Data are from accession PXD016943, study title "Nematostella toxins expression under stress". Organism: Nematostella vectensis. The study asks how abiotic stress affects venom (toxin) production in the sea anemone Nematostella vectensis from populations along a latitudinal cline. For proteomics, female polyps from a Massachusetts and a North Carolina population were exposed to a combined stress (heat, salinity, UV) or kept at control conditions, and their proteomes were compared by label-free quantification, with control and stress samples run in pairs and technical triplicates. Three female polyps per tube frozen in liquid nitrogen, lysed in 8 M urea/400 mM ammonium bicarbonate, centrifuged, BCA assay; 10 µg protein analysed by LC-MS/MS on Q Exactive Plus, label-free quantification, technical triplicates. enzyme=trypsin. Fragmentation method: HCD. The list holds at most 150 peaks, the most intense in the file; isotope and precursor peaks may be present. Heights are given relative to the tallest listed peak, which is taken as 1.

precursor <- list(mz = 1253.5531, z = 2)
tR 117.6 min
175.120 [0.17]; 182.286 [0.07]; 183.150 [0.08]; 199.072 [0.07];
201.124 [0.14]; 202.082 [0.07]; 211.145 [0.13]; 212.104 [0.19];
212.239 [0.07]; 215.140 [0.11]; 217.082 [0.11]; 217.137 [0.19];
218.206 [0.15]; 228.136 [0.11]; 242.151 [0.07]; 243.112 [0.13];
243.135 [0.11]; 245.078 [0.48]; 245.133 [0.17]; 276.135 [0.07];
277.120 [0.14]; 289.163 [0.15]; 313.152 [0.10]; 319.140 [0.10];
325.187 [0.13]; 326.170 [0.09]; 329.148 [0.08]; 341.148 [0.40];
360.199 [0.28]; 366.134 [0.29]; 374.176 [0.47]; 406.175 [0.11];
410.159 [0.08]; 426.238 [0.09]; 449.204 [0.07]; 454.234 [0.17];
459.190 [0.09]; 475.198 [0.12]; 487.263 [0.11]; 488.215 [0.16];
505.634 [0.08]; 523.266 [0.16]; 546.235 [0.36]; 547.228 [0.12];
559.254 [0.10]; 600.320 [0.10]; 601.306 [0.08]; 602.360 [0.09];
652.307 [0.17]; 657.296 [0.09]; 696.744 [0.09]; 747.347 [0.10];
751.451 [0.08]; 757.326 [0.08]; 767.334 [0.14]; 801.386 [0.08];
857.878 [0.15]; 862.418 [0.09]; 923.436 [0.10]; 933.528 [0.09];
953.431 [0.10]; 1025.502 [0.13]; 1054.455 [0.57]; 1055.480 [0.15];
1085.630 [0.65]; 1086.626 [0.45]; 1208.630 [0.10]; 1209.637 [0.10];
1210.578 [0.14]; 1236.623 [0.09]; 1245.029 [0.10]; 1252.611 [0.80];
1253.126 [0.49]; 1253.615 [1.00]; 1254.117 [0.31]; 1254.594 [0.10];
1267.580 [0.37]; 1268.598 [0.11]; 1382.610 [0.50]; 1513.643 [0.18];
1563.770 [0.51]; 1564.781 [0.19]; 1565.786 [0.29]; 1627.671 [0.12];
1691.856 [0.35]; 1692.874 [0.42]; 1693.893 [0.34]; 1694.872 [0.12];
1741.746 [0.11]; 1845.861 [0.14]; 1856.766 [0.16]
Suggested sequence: LMELYDNNMDGGVTWDEYANR
Confidence: 0.90
PTMs: none | Formula: C107H156N28O38S2 | Explained intensity: 26% | Cleavages seen: 17 of 20 | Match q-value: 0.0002 | Species: Nematostella vectensis | Neutral mass: 2505.092 Da | Order not shown by the fragments: L1-M2, G11-V13
Labelled peaks: 175.120 (y1) | 217.137 (a2) | 245.133 (b2) | 289.163 (y2) | 329.148 (internal DGGV) | 360.199 (y3) | 374.176 (b3) | 487.263 (b4) | 523.266 (y4) | 652.307 (y5) | 747.347 (b6-H2O) | 757.326 (y13(2+)) | 767.334 (y6) | 953.431 (y7) | 1054.455 (y8) | 1245.029 (precursor-NH3(2+)) | 1267.580 (y11) | 1382.610 (y12) | 1513.643 (y13) | 1627.671 (y14) | 1741.746 (y15) | 1856.766 (y16)